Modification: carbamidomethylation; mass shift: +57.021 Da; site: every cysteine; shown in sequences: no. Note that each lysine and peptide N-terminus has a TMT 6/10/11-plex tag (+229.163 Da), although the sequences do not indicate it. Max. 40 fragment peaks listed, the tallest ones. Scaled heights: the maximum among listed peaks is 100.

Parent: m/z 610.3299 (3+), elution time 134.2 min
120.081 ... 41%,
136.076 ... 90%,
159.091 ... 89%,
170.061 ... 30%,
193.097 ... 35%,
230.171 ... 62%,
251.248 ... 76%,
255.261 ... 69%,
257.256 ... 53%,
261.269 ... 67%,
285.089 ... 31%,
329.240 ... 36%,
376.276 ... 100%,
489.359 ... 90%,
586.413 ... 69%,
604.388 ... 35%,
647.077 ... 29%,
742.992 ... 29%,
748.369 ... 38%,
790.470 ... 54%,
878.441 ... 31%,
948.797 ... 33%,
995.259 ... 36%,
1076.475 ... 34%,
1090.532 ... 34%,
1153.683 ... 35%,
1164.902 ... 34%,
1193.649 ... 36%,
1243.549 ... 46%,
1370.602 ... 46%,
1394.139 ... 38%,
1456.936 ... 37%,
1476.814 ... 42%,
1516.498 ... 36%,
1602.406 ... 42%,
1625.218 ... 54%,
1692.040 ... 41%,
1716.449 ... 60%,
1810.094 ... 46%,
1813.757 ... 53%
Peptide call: VFESEGYSDPIK - strong
Modified residues: only the fixed ones; Chemical formula: C78[13C]8H131N15[15N]2O26; Share of listed intensity explained: 29%; Bond coverage: 5 of 11; Order not fixed by the main ion series: F2-G6, Y7-D9
Matched peaks:
376.276: y1
489.359: y2
586.413: y3
329.240: b1
878.441: b6
1243.549: b9
120.081: imm(F)
136.076: imm(Y)
230.171: intact tag

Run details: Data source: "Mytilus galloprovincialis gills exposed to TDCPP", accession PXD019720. Taxonomy: Mytilus galloprovincialis. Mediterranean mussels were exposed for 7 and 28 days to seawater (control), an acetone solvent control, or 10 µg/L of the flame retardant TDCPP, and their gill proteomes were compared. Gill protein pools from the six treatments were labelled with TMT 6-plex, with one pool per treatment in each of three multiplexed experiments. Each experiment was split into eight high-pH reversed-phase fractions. The sample: run type: fraction series; material: gills; mixed conditions: control, solvent control (acetone) and TDCPP 10 µg/L at 7 and 28 days; extract: high pH reversed-phase peptide fraction; fraction: fraction 3. Protease: trypsin. Data were collected on LTQ Orbitrap Elite.